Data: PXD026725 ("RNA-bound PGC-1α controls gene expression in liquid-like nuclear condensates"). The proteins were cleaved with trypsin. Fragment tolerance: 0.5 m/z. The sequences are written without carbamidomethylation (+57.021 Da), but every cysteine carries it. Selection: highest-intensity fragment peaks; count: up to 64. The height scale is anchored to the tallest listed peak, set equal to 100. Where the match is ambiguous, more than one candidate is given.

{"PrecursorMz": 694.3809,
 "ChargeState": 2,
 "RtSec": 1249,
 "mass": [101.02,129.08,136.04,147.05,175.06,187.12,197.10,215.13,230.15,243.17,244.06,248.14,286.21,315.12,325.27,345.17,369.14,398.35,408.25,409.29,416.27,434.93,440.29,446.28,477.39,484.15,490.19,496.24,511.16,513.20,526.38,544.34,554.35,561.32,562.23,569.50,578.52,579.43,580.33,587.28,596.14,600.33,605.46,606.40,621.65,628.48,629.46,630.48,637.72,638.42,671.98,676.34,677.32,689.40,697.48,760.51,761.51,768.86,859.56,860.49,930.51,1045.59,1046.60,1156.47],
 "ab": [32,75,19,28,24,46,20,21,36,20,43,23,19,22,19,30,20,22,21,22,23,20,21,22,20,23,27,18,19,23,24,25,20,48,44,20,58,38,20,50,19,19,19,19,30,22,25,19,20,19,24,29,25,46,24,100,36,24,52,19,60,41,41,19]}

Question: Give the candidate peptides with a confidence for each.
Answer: LTQDAVAKANQTK
Certainty: very strong
Not ruled out: n/a

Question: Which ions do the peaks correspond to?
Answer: y7 (760.51), y1-H2O (129.08), y9 (930.51), y8 (859.56), y11++ (587.28), y5 (561.32), a2 (187.12), y6 (689.40), y10 (1045.59), y7 iso1 (761.51), y2-H2O (230.15), y6++ (345.17), y1 (147.05), y4 (490.19), y2 (248.14), a3 (315.12), b6 (628.48), b2 (215.13), b4-H2O (440.29), b2-H2O (197.10), a6 (600.33), b3-H2O (325.27), y8 iso1 (860.49)

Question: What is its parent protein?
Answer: RNA transcription, translation and transport factor protein (RTRAF, Q9CQE8), residues 164 to 176.

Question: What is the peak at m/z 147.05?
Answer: The ion y1 gives the peak at m/z 147.05; it corresponds to the last residue (K), charge 1+.